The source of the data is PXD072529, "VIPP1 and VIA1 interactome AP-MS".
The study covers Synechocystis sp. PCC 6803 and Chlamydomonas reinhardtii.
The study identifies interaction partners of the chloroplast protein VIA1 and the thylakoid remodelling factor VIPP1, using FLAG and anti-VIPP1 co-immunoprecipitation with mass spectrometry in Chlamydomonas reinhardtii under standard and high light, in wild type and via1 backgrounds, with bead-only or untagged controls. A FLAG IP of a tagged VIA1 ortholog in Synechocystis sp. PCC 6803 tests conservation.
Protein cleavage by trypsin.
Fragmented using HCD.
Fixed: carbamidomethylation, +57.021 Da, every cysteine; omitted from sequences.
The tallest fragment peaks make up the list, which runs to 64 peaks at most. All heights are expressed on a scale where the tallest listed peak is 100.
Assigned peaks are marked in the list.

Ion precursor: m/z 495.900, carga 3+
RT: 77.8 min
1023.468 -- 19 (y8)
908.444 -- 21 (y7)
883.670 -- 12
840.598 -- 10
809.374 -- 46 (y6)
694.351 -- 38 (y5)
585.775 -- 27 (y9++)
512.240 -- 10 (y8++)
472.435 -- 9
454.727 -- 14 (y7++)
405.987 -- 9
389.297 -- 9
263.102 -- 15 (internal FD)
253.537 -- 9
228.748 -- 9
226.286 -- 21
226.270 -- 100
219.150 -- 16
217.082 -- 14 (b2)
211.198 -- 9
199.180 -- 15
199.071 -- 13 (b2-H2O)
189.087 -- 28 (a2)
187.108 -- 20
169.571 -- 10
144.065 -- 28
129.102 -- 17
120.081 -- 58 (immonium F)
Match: DTVFDVDFDKER (confident, 99%)
Mods: none
Theoretical neutral mass: 1484.6783 Da
Intensity explained: 50%
Order not shown by the fragments: D1-T2, F8-R12